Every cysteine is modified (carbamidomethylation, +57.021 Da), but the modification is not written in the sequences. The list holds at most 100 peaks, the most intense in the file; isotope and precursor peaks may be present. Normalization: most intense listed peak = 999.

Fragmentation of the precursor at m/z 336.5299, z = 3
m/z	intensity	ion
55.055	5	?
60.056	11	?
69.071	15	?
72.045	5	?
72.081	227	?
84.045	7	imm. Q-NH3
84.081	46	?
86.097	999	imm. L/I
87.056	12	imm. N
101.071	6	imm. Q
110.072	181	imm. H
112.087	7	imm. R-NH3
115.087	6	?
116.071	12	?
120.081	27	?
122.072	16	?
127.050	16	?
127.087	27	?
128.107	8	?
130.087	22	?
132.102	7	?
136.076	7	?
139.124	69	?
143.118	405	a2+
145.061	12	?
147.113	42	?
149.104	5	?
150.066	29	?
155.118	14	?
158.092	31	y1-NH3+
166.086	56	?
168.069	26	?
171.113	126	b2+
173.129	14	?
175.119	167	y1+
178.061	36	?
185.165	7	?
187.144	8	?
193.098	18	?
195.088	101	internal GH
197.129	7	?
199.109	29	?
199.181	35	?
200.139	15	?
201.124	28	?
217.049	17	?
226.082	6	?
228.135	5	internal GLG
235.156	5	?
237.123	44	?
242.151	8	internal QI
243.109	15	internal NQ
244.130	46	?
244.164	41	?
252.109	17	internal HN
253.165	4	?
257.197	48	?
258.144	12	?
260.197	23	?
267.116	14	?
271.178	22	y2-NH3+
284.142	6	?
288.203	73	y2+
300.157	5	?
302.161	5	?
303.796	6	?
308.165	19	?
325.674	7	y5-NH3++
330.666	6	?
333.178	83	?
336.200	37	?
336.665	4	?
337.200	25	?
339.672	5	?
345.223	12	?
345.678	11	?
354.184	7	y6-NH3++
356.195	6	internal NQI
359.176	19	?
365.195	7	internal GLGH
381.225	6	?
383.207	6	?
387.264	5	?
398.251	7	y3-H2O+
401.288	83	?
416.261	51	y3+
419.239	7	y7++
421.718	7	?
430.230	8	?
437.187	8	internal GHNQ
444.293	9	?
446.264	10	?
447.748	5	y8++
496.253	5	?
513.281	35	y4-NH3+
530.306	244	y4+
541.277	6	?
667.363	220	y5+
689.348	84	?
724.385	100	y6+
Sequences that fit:
* LGLGHNQIR (99%)
Mods: none
Elemental formula: C43H74N16O12
Calculated mass: 1006.5672 Da
Explained intensity: 64%
Bond coverage: 8 of 8
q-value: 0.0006
Protein's organism: Mus musculus
Precursor neutral mass: 1006.568 Da

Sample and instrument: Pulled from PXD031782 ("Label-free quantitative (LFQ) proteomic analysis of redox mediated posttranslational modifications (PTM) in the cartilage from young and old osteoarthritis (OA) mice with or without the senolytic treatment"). Sample organism: Mus musculus. Experimental condition: strain: C57BL/6; material: knee joint cartilage; health: osteoarthritis (anterior cruciate ligament transection). Enzymatic digestion was performed using trypsin. The peptides were measured on Q Exactive HF.